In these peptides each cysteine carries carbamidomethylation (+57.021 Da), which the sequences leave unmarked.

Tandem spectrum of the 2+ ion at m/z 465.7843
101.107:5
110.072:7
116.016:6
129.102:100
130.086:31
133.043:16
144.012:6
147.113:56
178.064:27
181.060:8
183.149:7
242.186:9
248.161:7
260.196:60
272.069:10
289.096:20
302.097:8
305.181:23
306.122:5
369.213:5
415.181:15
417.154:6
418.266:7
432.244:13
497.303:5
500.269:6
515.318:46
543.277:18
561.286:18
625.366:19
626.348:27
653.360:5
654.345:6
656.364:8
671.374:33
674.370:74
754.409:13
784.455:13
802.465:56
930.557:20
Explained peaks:
* 147.113 = y1
* 260.196 = y2
* 432.244 = y4
* 561.286 = y5
* 674.370 = y6
* 802.465 = y7
* 671.374 = b6
* 784.455 = b7
* 129.102 = y1-18
* 130.086 = y1-17
* 242.186 = y2-18
* 543.277 = y5-18
* 656.364 = y6-18
* 653.360 = b6-18
* 654.345 = b6-17
* 101.107 = a1
* 930.557 = parent
* 302.097 = int EGD
* 415.181 = int LEGD
Matches:
1) KKLEGDLK (99%)
Elemental formula: C41H75N11O13
Theoretical neutral mass: 929.5546 Da
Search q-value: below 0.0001
Taxon: Mus musculus
Observed mass: 929.554 Da
Order taken from the database: G5-D6
Probably co-isolated: CQQPIGTK [z=2] - y2 248.161, b2 289.096, y3 305.181, b3 417.154, y4 418.266, y5 515.318

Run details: Species sampled: Mus musculus. The sample: material: heart. Digest: trypsin. Spectra were acquired on Q Exactive.